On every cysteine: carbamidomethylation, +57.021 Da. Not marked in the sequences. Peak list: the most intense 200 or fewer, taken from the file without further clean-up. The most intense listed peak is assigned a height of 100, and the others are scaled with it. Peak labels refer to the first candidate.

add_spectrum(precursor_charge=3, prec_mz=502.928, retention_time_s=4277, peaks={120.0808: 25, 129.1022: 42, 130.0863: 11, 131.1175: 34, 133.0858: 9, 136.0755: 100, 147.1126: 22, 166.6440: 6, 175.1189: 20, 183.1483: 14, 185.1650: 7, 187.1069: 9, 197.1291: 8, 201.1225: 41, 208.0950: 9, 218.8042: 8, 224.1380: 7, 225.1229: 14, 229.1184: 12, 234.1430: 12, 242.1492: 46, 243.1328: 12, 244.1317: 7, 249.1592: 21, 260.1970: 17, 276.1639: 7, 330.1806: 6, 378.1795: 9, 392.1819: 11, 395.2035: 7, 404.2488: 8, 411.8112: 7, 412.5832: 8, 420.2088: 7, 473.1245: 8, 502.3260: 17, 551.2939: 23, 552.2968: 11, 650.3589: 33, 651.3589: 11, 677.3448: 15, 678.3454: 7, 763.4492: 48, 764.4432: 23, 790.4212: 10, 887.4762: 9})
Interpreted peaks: immonium Y at 136.0755, y1-H2O at 129.1022, y1 at 147.1126, a2 at 249.1592, y6 at 677.3448, y1-NH3 at 130.0863, b3 at 392.1819, y7 at 790.4212, y8 at 887.4762, y3 at 404.2488, y6 isotope at 678.3454
Shortlist: {"YLDIDPLSADKEK": "99%"}
Cleavages seen: 6 of 12; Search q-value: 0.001; Protein match: Elongation factor P--(R)-beta-lysine ligase (epmA, B4EWY8); Position in protein: 156-168; Organism: Proteus mirabilis; Measured neutral mass: 1505.762 Da
Looks chimeric with: LQLVGVGYR (2+), giving y1 at 175.1189, b2 at 242.1492, y3 at 395.2035, y5 at 551.2939, y6 at 650.3589, y7 at 763.4492

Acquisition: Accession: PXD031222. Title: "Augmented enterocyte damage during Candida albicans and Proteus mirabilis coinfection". Organisms in this study: Candida albicans and Proteus mirabilis HI4320. Experimental condition: strain: HI4320; medium: KBM cell culture medium; treatment: none (unconditioned medium); time: 5 h. enzyme=trypsin. The instrument was Q Exactive HF.